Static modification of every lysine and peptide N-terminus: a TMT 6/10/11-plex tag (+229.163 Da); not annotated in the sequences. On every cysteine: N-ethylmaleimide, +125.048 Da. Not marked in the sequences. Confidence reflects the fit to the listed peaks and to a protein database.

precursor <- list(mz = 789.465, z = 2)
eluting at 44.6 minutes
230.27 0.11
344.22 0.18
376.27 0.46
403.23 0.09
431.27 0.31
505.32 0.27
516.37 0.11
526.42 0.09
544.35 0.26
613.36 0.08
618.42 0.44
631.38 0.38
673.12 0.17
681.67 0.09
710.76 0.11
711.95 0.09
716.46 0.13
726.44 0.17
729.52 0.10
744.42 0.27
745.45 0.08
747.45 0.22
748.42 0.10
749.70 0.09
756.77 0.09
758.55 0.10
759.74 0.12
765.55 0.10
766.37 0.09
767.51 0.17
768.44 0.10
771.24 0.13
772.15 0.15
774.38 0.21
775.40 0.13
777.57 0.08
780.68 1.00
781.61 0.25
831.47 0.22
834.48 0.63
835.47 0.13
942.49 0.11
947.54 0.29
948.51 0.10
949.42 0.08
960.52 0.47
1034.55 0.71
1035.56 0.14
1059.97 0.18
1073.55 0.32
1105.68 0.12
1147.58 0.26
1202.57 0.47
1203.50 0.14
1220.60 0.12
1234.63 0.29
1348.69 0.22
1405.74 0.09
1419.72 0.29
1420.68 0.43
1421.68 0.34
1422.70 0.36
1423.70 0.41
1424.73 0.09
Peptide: NSLSLSEIEK 0.99
Chemical formula: C63[13C]8H122N14[15N]2O23 | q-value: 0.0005 | From protein: ADP-ribosylation factor-like protein 4A (Arl4a, P61213) | Location: 140-149
Identified fragments: b1 344.22 | y1 376.27 | a2 403.23 | b2 431.27 | y2 505.32 | a3 516.37 | b3 544.35 | b4-H2O 613.36 | y3 618.42 | b4 631.38 | a5 716.46 | b5-H2O 726.44 | y4-H2O 729.52 | b5 744.42 | b5 isotope 745.45 | y4 747.45 | y4 isotope 748.42 | precursor-H2O++ 780.68 | b6 831.47 | y5 834.48 | y5 isotope 835.47 | b7-H2O 942.49 | y6 947.54 | y6 isotope 948.51 | b7 960.52 | y7 1034.55 | y7 isotope 1035.56 | b8 1073.55 | y8 1147.58 | b9 1202.57 | b9 isotope 1203.50 | y9 1234.63

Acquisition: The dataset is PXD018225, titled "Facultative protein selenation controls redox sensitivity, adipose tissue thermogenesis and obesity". The sample was taken from Mus musculus. The proteins underwent trypsin digestion. Measured on LTQ Orbitrap Velos (CID). Low-resolution MS/MS; allow 0.5 m/z on fragment masses.